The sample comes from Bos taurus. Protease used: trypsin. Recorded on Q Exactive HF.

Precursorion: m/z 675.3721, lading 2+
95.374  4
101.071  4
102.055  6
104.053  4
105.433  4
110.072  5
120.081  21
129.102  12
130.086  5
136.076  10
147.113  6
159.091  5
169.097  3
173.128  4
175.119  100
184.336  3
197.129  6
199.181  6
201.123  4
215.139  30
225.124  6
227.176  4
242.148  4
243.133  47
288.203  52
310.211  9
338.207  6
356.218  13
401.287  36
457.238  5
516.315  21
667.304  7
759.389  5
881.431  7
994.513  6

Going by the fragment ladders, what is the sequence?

Precursor record: m/z 675.3721 | charge 2+ | neutral mass 1348.730 Da.

Reading from the C-terminal end, the y series starts at water plus a proton (19.018):
y1 175.119: +156.101 = R
y2 288.203: +113.084 = L/I
y3 401.287: +113.084 = L/I
y4 516.315: +115.028 = D
y5 667.304: +150.989 = C(+47.98)
y7 881.431: +214.127 = perhaps L/I + T (order unknown)
y8 994.513: +113.082 = L/I
Intact peptide (MH+) less the final y ion: 355.22 = residues left unassigned

Stepping through the b ions from the N-terminus, beginning from a proton (1.007):
b2 243.133: +242.126 = perhaps E + L/I, or K + N (order unknown)
b3 356.218: +113.085 = L/I

Reading, N- to C-terminus: (242.126 Da)LL(214.127 Da)C(triox)DLLR (unresolved stretches are given as masses). Mass does not tell L from I, so L stands for either.

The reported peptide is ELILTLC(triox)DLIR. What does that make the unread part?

Gap 242.126 -> EL (242.127)
Gap 214.127 -> TL (214.132)
The peptide's calculated mass is 1348.727 Da.

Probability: 0.90
What each peak is: 175.119 is y1 | 288.203 is y2 | 401.287 is y3 | 516.315 is y4 | 667.304 is y5 | 881.431 is y7 | 994.513 is y8 | 243.133 is b2 | 356.218 is b3 | 225.124 is b2-H2O | 338.207 is b3-H2O | 102.055 is a1 | 215.139 is a2 | 199.181 is internal LI-CO | 227.176 is internal LI